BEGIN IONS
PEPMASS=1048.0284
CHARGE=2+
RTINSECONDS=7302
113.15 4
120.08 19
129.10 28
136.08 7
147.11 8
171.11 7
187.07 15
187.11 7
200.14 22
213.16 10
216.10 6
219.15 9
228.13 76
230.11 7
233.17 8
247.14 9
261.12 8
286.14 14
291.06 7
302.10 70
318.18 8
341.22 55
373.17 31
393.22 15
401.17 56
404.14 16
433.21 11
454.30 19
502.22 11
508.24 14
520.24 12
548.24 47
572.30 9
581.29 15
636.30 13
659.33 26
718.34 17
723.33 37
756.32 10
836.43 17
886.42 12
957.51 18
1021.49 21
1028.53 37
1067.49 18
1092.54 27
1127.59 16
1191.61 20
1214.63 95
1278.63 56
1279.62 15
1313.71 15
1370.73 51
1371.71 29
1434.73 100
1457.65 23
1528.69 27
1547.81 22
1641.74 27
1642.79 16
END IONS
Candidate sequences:
* DADVFIGVSVANALSQDM(ox)VK (confidence 99%)
Modified residues: oxidation on M18 | Molecular formula: C90H147N23O32S | Calculated monoisotopic mass: 2094.0303 Da | Explained intensity: 61% | Cleavages seen: 16 of 19 | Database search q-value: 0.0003 | Neutral mass: 2094.042 Da | Order taken from the database: D1-A2, N12-A13, M18-V19
Labelled peaks:
ion	m/z
y14	1434.73
b3	302.10
b4	401.17
y12	1278.63
y14-64	1370.73
b5	548.24
y10-64	1028.53
y6	723.33
a4	373.17
y1-18	129.10
y10	1092.54
y6-64	659.33
y15	1547.81
y9	1021.49
y11	1191.61
imm(F)	120.08
y9-64	957.51
b7	718.34
y7	836.43
b2	187.07
y13-64	1313.71
y3	393.22
y4	508.24
internal ADV	286.14
y5	636.30
b9-18	886.42
a5	520.24
internal ADVF	433.21
internal VF	247.14
internal VF-28	219.15
internal FIG	318.18
y1	147.11
internal IG	171.11
internal VS	187.11
internal SQ	216.10

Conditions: Biological source: Staphylococcus aureus. The digesting enzyme was trypsin. Instrument for these spectra: Orbitrap Fusion Lumos.